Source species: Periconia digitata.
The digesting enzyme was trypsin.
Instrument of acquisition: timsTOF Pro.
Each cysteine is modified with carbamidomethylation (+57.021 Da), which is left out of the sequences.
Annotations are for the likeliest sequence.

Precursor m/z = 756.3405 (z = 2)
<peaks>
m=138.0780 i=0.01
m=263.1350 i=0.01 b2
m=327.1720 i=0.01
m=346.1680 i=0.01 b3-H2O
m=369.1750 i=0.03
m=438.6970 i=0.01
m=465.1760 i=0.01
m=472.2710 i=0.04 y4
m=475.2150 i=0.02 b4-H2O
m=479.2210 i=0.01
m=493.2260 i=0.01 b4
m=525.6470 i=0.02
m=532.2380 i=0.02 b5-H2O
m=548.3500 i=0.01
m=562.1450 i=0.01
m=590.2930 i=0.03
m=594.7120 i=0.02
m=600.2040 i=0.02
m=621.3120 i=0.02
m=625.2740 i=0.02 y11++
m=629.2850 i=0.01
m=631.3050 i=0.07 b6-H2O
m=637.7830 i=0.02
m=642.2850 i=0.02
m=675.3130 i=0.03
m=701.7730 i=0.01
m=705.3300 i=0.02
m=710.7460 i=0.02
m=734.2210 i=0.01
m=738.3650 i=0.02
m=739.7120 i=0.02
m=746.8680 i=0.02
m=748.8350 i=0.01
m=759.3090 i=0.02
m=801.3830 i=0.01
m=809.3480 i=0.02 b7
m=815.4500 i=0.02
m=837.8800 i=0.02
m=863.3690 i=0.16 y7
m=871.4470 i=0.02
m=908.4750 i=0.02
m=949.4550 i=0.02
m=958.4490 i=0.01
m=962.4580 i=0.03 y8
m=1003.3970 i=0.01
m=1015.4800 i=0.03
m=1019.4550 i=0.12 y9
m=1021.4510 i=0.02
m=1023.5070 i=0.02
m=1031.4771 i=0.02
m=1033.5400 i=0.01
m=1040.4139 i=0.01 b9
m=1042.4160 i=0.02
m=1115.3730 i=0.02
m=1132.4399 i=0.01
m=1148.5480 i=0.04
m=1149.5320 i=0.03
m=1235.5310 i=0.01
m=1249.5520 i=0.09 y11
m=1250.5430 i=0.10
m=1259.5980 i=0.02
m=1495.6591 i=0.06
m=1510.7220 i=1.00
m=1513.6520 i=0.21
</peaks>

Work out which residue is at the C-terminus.
Lysine, i.e. K.

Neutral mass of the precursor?
It is 1510.666 Da, since (m/z − 1.00728) × 2 gives that value.

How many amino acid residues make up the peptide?
Residue count: 13.

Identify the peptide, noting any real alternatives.
YVTEGVCACPDIK
Reliability: firm

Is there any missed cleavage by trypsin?
The peptide contains none.

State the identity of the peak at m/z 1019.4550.
That peak, m/z 1019.4550, is y9: the last 9 residues (GVCACPDIK), charge 1+.

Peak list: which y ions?
y4, y7, y8, y9 and y11.